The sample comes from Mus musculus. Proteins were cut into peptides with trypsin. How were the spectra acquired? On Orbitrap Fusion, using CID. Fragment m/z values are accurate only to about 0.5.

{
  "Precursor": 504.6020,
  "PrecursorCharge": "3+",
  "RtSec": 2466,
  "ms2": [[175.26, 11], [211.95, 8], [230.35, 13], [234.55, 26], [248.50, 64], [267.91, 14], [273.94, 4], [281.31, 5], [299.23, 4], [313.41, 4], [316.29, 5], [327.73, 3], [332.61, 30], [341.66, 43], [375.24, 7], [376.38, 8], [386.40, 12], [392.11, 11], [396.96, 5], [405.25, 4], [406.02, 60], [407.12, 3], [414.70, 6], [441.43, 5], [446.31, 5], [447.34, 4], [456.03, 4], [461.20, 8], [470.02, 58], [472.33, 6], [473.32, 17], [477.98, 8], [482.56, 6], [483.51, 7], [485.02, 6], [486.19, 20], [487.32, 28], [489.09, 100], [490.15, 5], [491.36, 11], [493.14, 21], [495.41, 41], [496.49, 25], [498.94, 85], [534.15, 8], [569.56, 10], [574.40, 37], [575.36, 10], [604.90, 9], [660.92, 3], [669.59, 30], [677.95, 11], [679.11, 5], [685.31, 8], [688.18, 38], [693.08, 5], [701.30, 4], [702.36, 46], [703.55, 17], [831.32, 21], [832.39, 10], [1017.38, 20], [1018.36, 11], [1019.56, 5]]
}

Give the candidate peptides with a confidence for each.
* HK(+229.16)WEQAGAAER | very high

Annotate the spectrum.
parent-H2O^3+ at 498.94 | b2^2+ at 248.50 | b4^2+ at 406.02 | b5^2+ at 470.02 | y7 at 702.36 | b3^2+ at 341.66 | b2 at 495.41 | y10^2+ at 688.18 | y6 at 574.40 | b10^2+ at 669.59 | y8 at 831.32 | y9 at 1017.38 | y5-NH3 at 486.19 | y7 13C at 703.55 | y9 13C at 1018.36 | y1 at 175.26 | b8^2+ at 569.56 | y8 13C at 832.39 | y6 13C at 575.36 | b9^2+ at 604.90 | y3 at 375.24 | y4 at 446.31

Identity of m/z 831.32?
m/z 831.32: y8, the last 8 residues (EQAGAAER), charge 1+.